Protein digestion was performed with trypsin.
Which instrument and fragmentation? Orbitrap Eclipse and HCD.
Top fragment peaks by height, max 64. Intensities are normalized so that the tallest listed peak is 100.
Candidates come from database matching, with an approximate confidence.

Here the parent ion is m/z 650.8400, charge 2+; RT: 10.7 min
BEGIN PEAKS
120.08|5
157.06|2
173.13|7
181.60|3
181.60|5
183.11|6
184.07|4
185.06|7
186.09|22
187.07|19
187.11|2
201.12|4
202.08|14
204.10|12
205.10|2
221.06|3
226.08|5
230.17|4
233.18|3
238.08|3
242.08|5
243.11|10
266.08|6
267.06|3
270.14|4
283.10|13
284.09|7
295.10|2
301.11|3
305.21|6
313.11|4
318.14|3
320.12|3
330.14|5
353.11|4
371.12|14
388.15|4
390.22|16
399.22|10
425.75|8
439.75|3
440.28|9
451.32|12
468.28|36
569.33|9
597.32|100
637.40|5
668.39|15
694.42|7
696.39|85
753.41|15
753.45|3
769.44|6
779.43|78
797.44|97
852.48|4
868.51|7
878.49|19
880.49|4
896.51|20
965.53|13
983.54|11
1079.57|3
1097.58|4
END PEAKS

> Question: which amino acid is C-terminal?
G (glycine).

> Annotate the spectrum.
  204.10 y2+ +QG
  318.14 y3+ +N
  468.28 b1+ +(tmtpro)-Y
  597.32 b2+ +E
  696.39 b3+ +V
  797.44 b4+ +T
  896.51 b5+ +V
  983.54 b6+ +S
  1097.58 b7+ +N
  186.09 y2-H2O+
  187.07 y2-NH3+
  301.11 y3-NH3+
  388.15 y4-NH3+
  779.43 b4-H2O+
  878.49 b5-H2O+
  965.53 b6-H2O+
  1079.57 b7-H2O+
  440.28 a1+
  569.33 a2+
  668.39 a3+
  769.44 a4+
  868.51 a5+
  173.13 internal VT-CO
  183.11 internal VT-H2O
  184.07 internal SN-H2O
  187.11 internal VS
  201.12 internal VT
  202.08 internal SN
  243.11 internal NQ
  330.14 internal SNQ
  305.21 tag ion

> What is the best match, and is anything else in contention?
(tmtpro)-YEVTVSNQG
Estimated confidence: 99%